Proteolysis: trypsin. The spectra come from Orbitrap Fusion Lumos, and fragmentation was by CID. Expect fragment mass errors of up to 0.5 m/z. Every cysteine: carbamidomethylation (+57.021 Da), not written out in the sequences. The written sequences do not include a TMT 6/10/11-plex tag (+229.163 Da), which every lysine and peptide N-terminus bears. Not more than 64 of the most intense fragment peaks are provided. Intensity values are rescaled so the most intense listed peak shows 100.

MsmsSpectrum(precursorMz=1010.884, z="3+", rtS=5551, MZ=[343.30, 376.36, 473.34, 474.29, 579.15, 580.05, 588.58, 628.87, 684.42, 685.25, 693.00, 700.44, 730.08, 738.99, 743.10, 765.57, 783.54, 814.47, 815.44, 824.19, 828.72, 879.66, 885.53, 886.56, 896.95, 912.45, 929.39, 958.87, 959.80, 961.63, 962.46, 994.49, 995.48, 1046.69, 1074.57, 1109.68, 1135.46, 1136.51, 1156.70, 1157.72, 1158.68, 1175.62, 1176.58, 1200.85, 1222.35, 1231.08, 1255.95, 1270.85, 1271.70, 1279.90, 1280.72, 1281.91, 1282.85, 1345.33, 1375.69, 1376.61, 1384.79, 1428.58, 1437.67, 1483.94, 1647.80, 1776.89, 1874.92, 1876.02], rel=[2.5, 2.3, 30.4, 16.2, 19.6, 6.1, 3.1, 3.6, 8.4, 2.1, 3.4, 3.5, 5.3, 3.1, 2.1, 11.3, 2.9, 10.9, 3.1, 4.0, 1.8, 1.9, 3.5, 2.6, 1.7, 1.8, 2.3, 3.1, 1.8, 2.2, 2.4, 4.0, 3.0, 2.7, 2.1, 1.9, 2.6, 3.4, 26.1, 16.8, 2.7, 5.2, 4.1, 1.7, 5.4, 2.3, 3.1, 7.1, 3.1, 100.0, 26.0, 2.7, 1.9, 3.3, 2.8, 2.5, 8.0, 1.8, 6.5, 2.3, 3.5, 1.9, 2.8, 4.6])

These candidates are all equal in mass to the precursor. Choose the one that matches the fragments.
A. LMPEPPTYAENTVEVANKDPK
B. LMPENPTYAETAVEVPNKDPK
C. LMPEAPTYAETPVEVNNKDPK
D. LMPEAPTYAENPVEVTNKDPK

(B)

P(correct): 99%
Labelled peaks: 343.30 -> b1, 376.36 -> y1, 473.34 -> y2, 579.15 -> y6++, 693.00 -> y8++, 700.44 -> b4, 738.99 -> b11++, 765.57 -> b12-H2O++, 814.47 -> b5, 815.44 -> b5 isotope, 994.49 -> b7-H2O, 1156.70 -> y6, 1157.72 -> y6 isotope, 1175.62 -> b8, 1176.58 -> b8 isotope, 1279.90 -> b19++, 1375.69 -> b10, 1376.61 -> b10 isotope, 1384.79 -> y8, 1483.94 -> y9, 1874.92 -> b15